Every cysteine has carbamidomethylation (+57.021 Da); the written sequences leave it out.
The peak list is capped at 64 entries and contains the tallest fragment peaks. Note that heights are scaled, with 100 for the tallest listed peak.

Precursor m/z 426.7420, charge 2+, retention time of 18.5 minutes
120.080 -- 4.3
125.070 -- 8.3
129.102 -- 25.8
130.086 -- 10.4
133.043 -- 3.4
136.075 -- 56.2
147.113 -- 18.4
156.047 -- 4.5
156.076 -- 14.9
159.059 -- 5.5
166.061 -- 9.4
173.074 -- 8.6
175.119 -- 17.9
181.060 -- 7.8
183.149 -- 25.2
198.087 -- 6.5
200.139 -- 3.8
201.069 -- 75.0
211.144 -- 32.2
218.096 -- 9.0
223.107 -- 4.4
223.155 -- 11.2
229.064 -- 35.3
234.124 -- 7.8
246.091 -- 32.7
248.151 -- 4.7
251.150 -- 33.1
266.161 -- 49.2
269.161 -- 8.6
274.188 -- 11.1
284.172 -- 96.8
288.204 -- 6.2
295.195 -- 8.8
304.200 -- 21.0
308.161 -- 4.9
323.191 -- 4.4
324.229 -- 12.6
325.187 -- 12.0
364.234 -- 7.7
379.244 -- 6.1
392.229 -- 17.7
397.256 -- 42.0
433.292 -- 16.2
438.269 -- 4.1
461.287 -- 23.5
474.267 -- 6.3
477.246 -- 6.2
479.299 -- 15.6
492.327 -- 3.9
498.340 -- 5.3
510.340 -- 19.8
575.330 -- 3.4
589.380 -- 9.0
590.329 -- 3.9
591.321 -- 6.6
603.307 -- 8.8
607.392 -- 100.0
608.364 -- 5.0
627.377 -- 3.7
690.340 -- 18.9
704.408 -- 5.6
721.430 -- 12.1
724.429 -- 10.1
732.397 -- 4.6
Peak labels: 129.10 (y1-H2O), 130.09 (y1-NH3), 147.11 (y1), 218.10 (a2), 229.06 (b2-NH3), 246.09 (b2), 266.16 (y2-H2O), 284.17 (y2), 304.20 (y5^2), 324.23 (internal-PII), 325.19 (internal-NPI), 364.23 (internal-IIH), 379.24 (y3-H2O), 397.26 (y3), 438.27 (internal-NPII), 461.29 (internal-PIIH), 492.33 (y4-H2O), 510.34 (y4), 607.39 (y5), 704.41 (y6-NH3), 721.43 (y6)
Rank 1: MNPIIHK (prob. 0.99)
Modified residues: none
Molecular formula: C38H65N11O9S
Calculated mass: 851.4687 Da
Error: +0.8 ppm
Explained intensity: 51%
Cleavages seen: 6 of 6
Source protein: Tryptophan 2,3-dioxygenase (Tdo2, P48776)
Protein positions: 381-387
Precursor neutral mass: 851.469 Da
Residues whose order the peaks leave open: none

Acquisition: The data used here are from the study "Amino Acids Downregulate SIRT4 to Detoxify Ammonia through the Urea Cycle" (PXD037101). Sample origin: Mus musculus. Sample details: material: liver; extract: carbamyl-lysine peptide immunoenrichment. The digesting enzyme was trypsin. Data were collected with HCD fragmentation on Orbitrap Fusion Lumos.